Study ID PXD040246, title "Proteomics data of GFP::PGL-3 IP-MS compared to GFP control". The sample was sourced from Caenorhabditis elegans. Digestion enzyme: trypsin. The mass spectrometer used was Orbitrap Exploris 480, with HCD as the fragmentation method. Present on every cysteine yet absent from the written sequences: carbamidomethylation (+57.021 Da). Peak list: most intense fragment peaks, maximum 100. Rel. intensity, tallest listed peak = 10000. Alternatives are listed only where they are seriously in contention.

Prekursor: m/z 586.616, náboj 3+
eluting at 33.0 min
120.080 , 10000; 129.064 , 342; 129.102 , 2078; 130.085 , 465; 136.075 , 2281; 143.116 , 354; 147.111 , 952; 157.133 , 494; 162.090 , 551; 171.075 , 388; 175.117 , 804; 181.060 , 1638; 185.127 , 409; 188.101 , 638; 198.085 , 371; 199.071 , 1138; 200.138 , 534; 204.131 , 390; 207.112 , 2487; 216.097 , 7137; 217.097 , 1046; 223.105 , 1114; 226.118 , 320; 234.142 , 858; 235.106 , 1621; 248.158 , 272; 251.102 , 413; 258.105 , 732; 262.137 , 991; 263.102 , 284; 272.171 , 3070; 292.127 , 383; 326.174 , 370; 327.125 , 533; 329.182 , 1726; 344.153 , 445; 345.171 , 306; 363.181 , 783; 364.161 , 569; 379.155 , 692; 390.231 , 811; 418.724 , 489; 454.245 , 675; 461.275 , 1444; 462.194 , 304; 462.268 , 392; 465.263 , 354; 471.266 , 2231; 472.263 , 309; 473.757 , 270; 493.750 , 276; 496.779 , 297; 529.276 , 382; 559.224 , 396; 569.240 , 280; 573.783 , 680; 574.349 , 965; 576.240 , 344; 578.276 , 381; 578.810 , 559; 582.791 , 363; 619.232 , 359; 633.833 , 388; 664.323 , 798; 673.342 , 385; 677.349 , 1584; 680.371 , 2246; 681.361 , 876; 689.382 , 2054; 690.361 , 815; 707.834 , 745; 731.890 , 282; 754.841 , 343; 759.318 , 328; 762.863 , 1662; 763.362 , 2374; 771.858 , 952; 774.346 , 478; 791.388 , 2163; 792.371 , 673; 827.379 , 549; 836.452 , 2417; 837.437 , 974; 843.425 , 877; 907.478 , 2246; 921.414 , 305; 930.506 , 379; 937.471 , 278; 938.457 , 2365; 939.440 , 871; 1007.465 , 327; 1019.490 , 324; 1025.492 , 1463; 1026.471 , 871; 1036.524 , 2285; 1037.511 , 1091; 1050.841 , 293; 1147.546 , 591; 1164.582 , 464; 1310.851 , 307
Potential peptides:
- SQQSYQEAFDIAKDK [high, 99%]
Mods: none
Chemical formula: C76H116N20O28
Theoretical neutral mass: 1756.8268 Da
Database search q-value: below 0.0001
Species: Caenorhabditis elegans
Neutral mass: 1756.826 Da
Annotated peaks: 120.080: Imm-F | 216.097: b2 | 836.452: y7 | 763.362: y13-17^2 | 1036.524: y9 | 136.075: Imm-Y | 907.478: y8 | 129.102: y1-18 | 689.382: y6 | 762.863: y13-18^2 | 235.106: internal FD-28 | 461.275: y4 | 199.071: b2-17 | 223.105: internal SY-28 | 262.137: y2 | 574.349: y5 | 147.111: y1 | 771.858: y13^2 | 390.231: y3 | 664.323: y11^2 | 707.834: y12^2 | 258.105: internal QE | 379.155: internal QSY | 573.783: y10-18^2 | 454.245: y8^2 | 188.101: a2 | 1147.546: y10-17 | 827.379: y14-17^2 | 200.138: internal AK | 327.125: b3-17 | 157.133: internal IA-28 | 418.724: y7^2 | 130.085: y1-17 | 1164.582: y10 | 344.153: b3 | 251.102: internal SY | 185.127: internal IA | 292.127: internal YQ | 198.085: b2-18 | 582.791: y10^2 | 576.240: b5-18 | 1019.490: y9-17 | 263.102: internal FD